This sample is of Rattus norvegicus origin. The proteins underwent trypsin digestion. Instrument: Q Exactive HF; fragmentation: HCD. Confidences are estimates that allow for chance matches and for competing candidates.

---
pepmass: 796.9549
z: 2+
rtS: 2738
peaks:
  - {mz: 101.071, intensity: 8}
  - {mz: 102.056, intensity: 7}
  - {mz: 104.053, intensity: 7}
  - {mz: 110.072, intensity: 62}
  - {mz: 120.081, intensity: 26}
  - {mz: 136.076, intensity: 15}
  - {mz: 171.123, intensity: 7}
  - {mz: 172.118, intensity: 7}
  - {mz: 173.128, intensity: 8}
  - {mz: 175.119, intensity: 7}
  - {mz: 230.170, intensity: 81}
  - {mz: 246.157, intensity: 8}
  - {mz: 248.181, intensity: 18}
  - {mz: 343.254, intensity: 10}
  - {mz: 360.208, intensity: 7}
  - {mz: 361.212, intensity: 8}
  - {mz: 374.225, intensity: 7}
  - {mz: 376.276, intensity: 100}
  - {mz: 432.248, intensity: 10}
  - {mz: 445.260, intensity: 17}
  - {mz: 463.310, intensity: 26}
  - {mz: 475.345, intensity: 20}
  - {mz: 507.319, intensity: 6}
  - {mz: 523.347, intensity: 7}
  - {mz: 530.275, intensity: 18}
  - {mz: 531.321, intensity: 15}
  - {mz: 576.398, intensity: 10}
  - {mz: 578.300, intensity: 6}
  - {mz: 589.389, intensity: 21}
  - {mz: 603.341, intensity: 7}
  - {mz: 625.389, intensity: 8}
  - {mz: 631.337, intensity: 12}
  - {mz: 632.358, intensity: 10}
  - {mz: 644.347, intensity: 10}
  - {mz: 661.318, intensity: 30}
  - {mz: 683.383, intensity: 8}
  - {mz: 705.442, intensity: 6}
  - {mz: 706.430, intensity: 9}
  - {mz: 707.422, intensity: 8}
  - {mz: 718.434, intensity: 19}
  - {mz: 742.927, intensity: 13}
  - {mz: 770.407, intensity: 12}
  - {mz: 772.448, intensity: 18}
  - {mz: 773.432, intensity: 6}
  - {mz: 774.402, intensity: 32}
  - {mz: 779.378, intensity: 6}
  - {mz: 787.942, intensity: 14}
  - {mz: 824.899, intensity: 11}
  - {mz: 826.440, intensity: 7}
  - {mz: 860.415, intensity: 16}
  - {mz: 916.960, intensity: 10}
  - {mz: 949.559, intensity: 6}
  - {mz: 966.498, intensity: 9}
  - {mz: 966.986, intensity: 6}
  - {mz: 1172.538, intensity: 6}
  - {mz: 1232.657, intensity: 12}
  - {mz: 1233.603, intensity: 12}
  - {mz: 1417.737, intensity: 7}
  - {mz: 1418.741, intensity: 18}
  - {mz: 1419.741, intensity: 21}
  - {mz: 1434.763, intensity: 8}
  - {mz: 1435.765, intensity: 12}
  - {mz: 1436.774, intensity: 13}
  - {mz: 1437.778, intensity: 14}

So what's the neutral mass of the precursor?
In daltons, 1591.895, from (m/z − 1.00728) × 2.

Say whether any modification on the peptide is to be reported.
Yes. Modification entry: a TMT 6/10/11-plex tag on the N-terminus and a TMT 6/10/11-plex tag on K10.

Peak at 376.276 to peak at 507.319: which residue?
The match is methionine (M): gap 131.043, residue mass 131.040.

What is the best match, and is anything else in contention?
#1 (+229.16)-LGEDESLLMK(+229.16)	high

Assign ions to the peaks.
376.276,y1 +K(+229.16)
507.319,y2 +M
949.559,y6
343.254,b1 +(+229.16)-L
644.347,b4 +GED
860.415,b6 +ES
787.942,parent-H2O(2+)
102.056,Imm-E
104.053,Imm-M
230.170,tag ion

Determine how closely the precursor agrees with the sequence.
The computed m/z is 796.9521; the error is therefore +3.5 ppm.

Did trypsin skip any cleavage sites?
None present.

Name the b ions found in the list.
b1, b4 and b6.